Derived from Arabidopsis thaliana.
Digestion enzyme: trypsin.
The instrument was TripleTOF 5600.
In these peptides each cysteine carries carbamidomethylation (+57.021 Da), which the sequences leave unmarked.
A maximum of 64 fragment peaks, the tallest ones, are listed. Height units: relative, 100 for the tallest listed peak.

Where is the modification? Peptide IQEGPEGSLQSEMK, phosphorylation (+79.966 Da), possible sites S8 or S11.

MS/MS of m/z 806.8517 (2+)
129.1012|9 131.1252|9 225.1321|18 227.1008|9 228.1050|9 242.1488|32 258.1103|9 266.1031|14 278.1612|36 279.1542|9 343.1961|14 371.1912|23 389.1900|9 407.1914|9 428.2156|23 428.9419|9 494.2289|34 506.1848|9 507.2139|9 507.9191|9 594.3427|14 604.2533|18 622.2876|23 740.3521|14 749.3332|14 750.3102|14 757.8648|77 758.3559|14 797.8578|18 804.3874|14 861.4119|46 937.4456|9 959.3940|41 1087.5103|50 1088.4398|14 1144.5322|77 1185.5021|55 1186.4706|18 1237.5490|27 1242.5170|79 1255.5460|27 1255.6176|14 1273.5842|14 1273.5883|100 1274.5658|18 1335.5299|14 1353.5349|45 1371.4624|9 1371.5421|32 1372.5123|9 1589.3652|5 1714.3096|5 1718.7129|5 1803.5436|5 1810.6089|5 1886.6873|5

On the basis of y4 at 494.2289 and y5 at 622.2876, the site that fits is S8, not S11. The site is S8: IQEGPEGS[Phospho]LQSEMK.

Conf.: very high, 99%
Fragment matches: {"407.1914": "y3 +EMK", "494.2289": "y4 +S", "622.2876": "y5 +Q", "959.3940": "y8 +GS[Phospho]L", "1088.4398": "y9 +E", "1185.5021": "y10 +P", "1242.5170": "y11 +G", "1371.5421": "y12 +E", "750.3102": "y13 2+ +Q", "242.1488": "b2 +IQ", "371.1912": "b3 +E", "428.2156": "b4 +G", "1335.5299": "b12", "129.1012": "y1-H2O", "389.1900": "y3-H2O", "804.3874": "y7-H3PO4", "861.4119": "y8-H3PO4", "1087.5103": "y10-H3PO4", "1144.5322": "y11-H3PO4", "1273.5842": "y12-H3PO4", "1353.5349": "y12-H2O", "1237.5490": "b12-H3PO4", "343.1961": "a3", "757.8648": "precursor-H3PO4 2+", "797.8578": "precursor-H2O 2+", "227.1008": "internal PE", "258.1103": "internal QE"}